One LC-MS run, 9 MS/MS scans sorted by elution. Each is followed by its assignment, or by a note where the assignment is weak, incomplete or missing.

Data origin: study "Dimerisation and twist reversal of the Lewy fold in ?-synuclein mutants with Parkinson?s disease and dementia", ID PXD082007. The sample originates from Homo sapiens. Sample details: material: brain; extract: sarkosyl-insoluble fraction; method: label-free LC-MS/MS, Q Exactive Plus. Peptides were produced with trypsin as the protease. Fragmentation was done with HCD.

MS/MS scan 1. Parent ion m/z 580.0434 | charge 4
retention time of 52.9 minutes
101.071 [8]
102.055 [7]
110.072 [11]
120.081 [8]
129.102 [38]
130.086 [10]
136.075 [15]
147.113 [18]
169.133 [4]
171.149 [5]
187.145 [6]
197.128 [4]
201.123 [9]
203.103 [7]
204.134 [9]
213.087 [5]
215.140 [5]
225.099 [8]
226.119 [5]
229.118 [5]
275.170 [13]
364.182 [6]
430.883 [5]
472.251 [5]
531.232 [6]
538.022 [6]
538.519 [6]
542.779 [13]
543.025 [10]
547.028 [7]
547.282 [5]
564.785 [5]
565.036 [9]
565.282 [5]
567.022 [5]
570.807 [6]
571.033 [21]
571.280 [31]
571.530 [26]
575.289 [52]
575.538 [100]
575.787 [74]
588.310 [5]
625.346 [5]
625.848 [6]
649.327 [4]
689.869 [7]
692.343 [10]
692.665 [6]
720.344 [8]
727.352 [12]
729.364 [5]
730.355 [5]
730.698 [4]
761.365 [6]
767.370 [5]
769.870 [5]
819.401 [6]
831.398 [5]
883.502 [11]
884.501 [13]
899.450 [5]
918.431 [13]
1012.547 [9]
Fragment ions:
147.113	y1 +K
531.232	y4 +SHC[+57.0215]
727.352	y6 +PV
364.182	y6^2
229.118	b2 +VE
472.251	b4 +SR
625.346	b11^2
689.869	b12^2 +Q[+0.9840]
129.102	y1-H2O
130.086	y1-NH3
201.123	a2
575.538	p-H2O^4
575.787	p-NH3^4
101.071	immonium Q
102.055	immonium E
110.072	immonium H
625.848	b11^2+i
Sequence: VESRDKLPQPVQ[+0.9840]PDPVSHC[+57.0215]K
How sure: 20%
Next best: VESRDKLPQ[+0.9840]PVQPDPVSHC[+57.0215]K, probability 15%

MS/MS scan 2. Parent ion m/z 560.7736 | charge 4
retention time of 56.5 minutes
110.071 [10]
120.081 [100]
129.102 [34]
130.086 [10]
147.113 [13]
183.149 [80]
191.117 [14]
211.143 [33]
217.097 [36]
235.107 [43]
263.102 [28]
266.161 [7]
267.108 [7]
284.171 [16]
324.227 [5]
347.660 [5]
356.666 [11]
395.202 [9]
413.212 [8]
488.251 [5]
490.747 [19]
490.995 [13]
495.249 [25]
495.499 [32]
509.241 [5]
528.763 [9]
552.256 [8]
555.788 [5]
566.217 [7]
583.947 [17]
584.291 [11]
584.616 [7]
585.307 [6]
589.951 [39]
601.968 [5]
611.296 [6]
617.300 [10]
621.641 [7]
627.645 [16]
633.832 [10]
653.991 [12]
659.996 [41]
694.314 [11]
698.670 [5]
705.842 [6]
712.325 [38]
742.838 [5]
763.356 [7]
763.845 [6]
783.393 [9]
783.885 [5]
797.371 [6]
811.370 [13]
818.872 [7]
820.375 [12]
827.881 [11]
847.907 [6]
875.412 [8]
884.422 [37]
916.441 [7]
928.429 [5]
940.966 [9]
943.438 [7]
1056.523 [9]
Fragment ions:
147.113	y1 +K
284.171	y2 +H
413.212	y3 +E
712.325	y6 +PSD
356.666	y6^2
705.842	y12^2
763.356	y13^2 +D
509.241	y13^3
827.881	y14^2 +E
552.256	y14^3
884.422	y15^2 +I
589.951	y15^3
940.966	y16^2 +I
627.645	y16^3
659.996	y17^3 +P
495.249	y17^4
263.102	b2 +FD
129.102	y1-H2O
130.086	y1-NH3
266.161	y2-H2O
395.202	y3-H2O
694.314	y6-H2O
347.660	y6-H2O^2
818.872	y14-H2O^2
875.412	y15-H2O^2
235.107	a2
183.149	PI-CO internal
211.143	PI internal
267.108	EH internal
324.227	PII internal
566.217	PSDEH internal
110.071	immonium H
120.081	immonium F
495.499	y17^4+i
Sequence: FDPIIEDRHGGYKPSDEHK
How sure: 99%
PTMs: none
Chemical formula: C99H146N28O32
Mass error: -0.2 ppm
Bond coverage: 10 of 18
Cleavage: one end was not made by the enzyme

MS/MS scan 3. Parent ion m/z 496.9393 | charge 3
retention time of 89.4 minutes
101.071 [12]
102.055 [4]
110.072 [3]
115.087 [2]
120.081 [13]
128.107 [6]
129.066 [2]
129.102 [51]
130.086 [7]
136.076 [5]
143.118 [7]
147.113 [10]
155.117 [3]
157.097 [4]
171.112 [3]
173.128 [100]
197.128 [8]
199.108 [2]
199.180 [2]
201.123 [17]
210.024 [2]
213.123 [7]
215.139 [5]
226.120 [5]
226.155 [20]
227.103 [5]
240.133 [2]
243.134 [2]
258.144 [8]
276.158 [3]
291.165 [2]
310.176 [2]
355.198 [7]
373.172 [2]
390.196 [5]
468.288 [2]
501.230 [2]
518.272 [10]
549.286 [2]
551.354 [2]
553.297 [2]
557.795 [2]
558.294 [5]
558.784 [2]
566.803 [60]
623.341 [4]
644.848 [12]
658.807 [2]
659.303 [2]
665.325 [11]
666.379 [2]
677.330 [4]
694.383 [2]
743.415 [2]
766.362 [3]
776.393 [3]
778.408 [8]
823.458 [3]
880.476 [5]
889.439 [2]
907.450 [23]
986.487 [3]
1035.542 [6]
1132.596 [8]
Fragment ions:
147.113	y1 +K
276.158	y2 +E
390.196	y3 +N
665.325	y5 +FQ
778.408	y6 +I
907.450	y7 +E
1035.542	y8 +K
518.272	y8^2
1132.596	y9 +P
566.803	y9^2
644.848	y11^2 +GV
694.383	y12^2 +V
201.123	b2 +TV
258.144	b3 +G
129.102	y1-H2O
130.086	y1-NH3
373.172	y3-NH3
501.230	y4-NH3
889.439	y7-H2O
557.795	y9-H2O^2
558.294	y9-NH3^2
240.133	b3-H2O
173.128	a2
157.097	VG internal
197.128	VP internal
215.139	EI-CO internal
226.155	PK internal
243.134	EI internal
355.198	PKE internal
101.071	immonium Q
102.055	immonium E
120.081	immonium F
Sequence: TVGVPKEIFQNEK
How sure: 99%
PTMs: none
Chemical formula: C67H109N17O21
Mass error: -1.6 ppm
Bond coverage: 11 of 12
Cleavage: one end was not made by the enzyme

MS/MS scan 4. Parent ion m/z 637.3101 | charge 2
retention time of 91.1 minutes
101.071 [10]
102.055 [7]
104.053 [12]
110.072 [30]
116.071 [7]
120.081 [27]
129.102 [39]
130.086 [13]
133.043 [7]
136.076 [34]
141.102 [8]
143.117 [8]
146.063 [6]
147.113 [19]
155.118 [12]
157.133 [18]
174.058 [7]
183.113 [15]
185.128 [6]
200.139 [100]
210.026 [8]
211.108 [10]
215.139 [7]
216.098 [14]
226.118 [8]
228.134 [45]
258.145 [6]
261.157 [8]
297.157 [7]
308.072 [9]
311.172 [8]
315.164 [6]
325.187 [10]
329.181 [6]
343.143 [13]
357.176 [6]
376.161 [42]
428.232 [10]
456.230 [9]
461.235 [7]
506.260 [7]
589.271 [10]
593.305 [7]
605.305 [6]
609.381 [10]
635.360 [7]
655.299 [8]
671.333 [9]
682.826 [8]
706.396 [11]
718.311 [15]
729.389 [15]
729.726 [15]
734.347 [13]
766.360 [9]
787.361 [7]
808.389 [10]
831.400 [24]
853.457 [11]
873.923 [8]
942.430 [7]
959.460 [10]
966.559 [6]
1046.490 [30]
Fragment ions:
376.161	y3 +HGY
589.271	y5 +NV
718.311	y6 +E
831.400	y7 +I
959.460	y8 +Q
1046.490	y9 +S
228.134	b2 +NL
315.164	b3 +S
942.430	y8-NH3
211.108	b2-NH3
297.157	b3-H2O
200.139	a2
216.098	SQ internal
311.172	LSQ-H2O internal
329.181	LSQ internal
357.176	IEN internal
101.071	immonium Q
102.055	immonium E
110.072	immonium H
136.076	immonium Y
Sequence: NLSQIENVHGY
How sure: 99%
PTMs: none
Chemical formula: C55H84N16O19
Mass error: -3.3 ppm
Bond coverage: 6 of 10
Cleavage: one end was not made by the enzyme

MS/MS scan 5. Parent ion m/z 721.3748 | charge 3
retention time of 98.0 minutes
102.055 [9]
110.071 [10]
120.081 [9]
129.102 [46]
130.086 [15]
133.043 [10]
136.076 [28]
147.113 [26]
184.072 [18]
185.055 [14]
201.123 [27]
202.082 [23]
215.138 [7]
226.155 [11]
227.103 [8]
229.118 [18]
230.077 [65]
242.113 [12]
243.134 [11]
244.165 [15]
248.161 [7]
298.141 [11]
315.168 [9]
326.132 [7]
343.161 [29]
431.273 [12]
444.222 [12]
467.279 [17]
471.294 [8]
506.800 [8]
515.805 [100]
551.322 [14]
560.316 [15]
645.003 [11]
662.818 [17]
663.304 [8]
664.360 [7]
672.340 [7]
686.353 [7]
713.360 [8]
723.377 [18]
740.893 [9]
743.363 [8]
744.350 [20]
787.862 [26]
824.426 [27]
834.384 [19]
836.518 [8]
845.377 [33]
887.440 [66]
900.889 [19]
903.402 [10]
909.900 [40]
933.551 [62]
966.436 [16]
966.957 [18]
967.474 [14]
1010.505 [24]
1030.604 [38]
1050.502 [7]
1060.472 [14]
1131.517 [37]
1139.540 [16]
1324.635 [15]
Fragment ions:
147.113	y1 +K
248.161	y2 +T
933.551	y8
467.279	y8^2
1030.604	y9 +P
515.805	y9^2
551.322	y10^2 +A
664.360	y12^2 +PE
645.003	y17^3
229.118	b2 +VE
834.384	b7
1060.472	b9 +PE
1131.517	b10 +A
663.304	b12^2 +PP
129.102	y1-H2O
130.086	y1-NH3
506.800	y9-H2O^2
201.123	a2
298.141	PEA internal
686.353	PKYPEA internal
102.055	immonium E
120.081	immonium F
133.043	immonium C(cam)
136.076	immonium Y
Sequence: VEC[+57.0215]GPKYPEAPPSVRFVTK via the M+1 peak
How sure: 90%
PTMs: carbamidomethylation on C3
Chemical formula: C98H153N25O28S
Bond coverage: 8 of 18

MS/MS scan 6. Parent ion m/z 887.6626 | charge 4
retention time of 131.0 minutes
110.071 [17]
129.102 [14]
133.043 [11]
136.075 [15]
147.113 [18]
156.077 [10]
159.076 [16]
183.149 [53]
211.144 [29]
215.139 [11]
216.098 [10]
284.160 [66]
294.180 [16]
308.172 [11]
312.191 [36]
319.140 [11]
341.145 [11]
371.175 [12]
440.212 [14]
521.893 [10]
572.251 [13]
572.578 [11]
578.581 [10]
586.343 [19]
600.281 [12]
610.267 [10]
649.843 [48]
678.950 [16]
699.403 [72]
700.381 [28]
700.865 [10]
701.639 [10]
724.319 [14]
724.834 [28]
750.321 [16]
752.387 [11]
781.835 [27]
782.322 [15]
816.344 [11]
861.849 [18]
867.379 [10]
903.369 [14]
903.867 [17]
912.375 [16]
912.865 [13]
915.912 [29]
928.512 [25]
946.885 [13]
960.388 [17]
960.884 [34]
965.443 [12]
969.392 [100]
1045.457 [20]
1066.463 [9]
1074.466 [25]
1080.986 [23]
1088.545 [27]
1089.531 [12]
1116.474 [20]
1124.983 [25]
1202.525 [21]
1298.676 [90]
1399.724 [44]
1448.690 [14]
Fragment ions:
147.113	y1 +K
699.403	y6
928.512	y8 +TQ
1088.545	y9 +C[+57.0215]
1298.676	y11 +PL
649.843	y11^2
1399.724	y12 +T
308.172	b3 +GIH
724.319	b13^2
781.835	b14^2 +D
861.849	b15^2 +C[+57.0215]
912.375	b16^2 +T
969.392	b17^2 +N
678.950	b18^3 +P
1074.466	b19^2 +I
1124.983	b20^2 +T
750.321	b20^3
129.102	y1-H2O
903.369	b16-H2O^2
903.867	b16-NH3^2
960.388	b17-H2O^2
960.884	b17-NH3^2
1116.474	b20-NH3^2
159.076	AS internal
183.149	PI-CO internal
211.144	PI internal
215.139	IT internal
216.098	TN internal
294.180	PIT-H2O internal
312.191	PIT internal
341.145	QPD internal
371.175	PLC[+57.0215] internal
440.212	PDQV internal
600.281	PLC[+57.0215]TQ internal
110.071	immonium H
133.043	immonium C(cam)
136.075	immonium Y
Sequence: GIHNFRASGDYDNDC[+57.0215]TNPITPLC[+57.0215]TQPDQVIK via the M+1 peak
How sure: 90%
PTMs: carbamidomethylation on C15 and carbamidomethylation on C23
Chemical formula: C150H232N44O52S2
Bond coverage: 13 of 30

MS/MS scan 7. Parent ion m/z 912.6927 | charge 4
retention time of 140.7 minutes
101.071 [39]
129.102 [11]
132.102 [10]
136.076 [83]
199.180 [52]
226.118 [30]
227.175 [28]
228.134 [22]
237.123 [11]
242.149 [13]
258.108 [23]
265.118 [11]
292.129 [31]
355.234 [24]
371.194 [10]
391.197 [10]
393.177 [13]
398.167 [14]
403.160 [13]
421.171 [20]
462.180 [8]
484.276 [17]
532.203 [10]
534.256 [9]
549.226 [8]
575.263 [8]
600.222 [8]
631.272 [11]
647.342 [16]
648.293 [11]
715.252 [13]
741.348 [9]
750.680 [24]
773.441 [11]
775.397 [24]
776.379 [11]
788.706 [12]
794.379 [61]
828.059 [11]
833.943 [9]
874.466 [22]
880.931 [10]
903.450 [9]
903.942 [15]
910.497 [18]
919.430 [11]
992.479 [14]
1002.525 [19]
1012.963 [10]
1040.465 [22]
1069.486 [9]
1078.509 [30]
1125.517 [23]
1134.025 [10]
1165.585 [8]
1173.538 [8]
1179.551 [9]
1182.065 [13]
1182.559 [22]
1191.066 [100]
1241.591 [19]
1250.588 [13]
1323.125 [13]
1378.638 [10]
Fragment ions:
132.102	y1 +L
773.441	y7
910.497	y8 +H
833.943	y15^2
227.175	b2 +IL
355.234	b3 +Q
484.276	b4 +E
647.342	b5 +Y
775.397	b6 +Q
874.466	b7 +V
1002.525	b8 +Q
1165.585	b9 +Y
1182.065	y22-NH3^2
199.180	a2
371.194	LQE internal
391.197	YQV internal
393.177	QYT internal
398.167	PQGD internal
403.160	QEY-H2O internal
421.171	QEY internal
534.256	LQEY internal
549.226	QEYQ internal
600.222	PQGDSD internal
101.071	immonium Q
136.076	immonium Y
1182.559	y22-NH3^2+i
Sequence: ILQEYQVQYTPQGDSDNGKENQTVHKN[+0.9840]LDGLL via the M+2 peak
How sure: 90%
PTMs: deamidation on N27
Chemical formula: C157H245N43O57
Bond coverage: 12 of 31

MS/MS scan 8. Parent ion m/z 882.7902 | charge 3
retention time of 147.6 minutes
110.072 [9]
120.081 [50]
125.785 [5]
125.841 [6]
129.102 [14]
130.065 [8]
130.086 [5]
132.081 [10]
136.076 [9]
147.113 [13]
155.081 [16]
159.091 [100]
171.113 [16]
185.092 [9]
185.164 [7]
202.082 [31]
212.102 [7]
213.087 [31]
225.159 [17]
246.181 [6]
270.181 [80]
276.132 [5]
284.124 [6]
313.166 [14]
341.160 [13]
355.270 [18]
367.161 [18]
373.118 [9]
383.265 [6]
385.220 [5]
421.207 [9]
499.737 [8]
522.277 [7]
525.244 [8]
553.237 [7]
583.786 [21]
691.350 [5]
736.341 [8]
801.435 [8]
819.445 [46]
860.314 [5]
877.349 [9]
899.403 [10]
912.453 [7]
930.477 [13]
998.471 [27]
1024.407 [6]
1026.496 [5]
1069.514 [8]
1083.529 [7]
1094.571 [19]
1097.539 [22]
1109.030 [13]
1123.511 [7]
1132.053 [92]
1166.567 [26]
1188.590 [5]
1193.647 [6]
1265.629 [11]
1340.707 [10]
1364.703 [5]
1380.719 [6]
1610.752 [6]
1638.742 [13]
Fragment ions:
147.113	y1 +K
246.181	y2 +V
736.341	y6
899.403	y7 +Y
1069.514	y9 +GL
1166.567	y10 +P
583.786	y10^2
1265.629	y11 +V
1610.752	y14 +VMD
912.453	y16^2 +GR
1026.496	y18^2 +VE
1083.529	y19^2 +N
1132.053	y20^2 +P
1188.590	y21^2 +I
171.113	b2 +LG
270.181	b3 +V
383.265	b4 +I
1380.719	b13
129.102	y1-H2O
130.086	y1-NH3
355.270	a4
155.081	PG internal
212.102	PN internal
136.076	immonium Y
159.091	immonium W
Sequence: LGVIPNVEGRVMDVPGLYC[+57.0215]SGWVK via the M+1 peak
How sure: 99%
PTMs: carbamidomethylation on C19
Chemical formula: C119H189N31O33S2
Bond coverage: 14 of 23

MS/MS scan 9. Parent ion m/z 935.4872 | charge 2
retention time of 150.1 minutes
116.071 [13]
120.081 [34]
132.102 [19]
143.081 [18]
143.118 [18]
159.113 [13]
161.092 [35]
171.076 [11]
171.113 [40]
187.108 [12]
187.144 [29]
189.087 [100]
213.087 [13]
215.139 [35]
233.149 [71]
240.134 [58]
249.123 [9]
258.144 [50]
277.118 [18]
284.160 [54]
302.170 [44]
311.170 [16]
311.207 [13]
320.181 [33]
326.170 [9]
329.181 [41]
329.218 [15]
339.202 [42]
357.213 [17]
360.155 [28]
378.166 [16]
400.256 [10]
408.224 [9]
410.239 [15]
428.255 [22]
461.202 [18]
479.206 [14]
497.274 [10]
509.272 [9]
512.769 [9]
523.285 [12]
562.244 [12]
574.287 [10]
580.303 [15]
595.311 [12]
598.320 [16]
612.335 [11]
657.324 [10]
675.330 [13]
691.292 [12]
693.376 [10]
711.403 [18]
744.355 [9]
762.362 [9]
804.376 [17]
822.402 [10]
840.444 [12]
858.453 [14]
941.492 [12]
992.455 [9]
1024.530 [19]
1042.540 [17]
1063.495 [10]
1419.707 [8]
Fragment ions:
132.102	y1 +L
233.149	y2 +T
320.181	y3 +S
171.113	b2 +VA
258.144	b3 +S
357.213	b4 +V
858.453	b9
215.139	y2-H2O
302.170	y3-H2O
240.134	b3-H2O
339.202	b4-H2O
410.239	b5-H2O
497.274	b6-H2O
598.320	b7-H2O
711.403	b8-H2O
840.444	b9-H2O
941.492	b10-H2O
1042.540	b11-H2O
1419.707	b14-H2O
143.118	a2
329.218	a4
159.113	SV-CO internal
161.092	ST-CO internal
171.076	ST-H2O internal
187.108	SV internal
189.087	ST internal
249.123	TF internal
277.118	FE internal
329.181	ASVA internal
360.155	TFE-H2O internal
378.166	TFE internal
120.081	immonium F
Sequence: VASVASTLETTFETISTL
How sure: 90%
PTMs: none
Chemical formula: C82H136N18O31
Mass error: -1.1 ppm
Bond coverage: 7 of 17
Cleavage: one end was not made by the enzyme